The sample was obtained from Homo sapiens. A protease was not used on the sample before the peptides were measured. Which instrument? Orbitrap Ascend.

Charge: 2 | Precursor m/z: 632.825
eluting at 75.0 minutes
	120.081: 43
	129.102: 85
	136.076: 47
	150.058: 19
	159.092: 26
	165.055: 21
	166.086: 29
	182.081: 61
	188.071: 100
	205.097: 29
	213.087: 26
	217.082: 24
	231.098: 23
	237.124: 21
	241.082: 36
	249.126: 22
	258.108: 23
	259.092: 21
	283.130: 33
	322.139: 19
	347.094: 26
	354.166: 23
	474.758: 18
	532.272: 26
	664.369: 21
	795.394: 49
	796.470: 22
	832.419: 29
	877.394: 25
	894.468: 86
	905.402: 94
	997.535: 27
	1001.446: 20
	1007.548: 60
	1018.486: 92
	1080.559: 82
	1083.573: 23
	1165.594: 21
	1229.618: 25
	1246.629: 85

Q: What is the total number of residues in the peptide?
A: Peptide length = 11 residues.

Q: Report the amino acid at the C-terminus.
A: Phenylalanine, F.

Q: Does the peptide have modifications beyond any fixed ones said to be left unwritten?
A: No modifications to list.

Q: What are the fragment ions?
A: 894.468: y8, 1007.548: y9, 120.081: F immonium, 241.082: b2-NH3, 166.086: y1, 354.166: b3-NH3, 258.108: b2, 664.369: y6, 237.124: y2

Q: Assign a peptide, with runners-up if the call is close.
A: QEITEGELKAF
Probability: 0.99
Other candidates: none close

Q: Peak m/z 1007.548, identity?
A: Peak at m/z 1007.548, assigned y9: the last 9 residues (ITEGELKAF), charge 1+.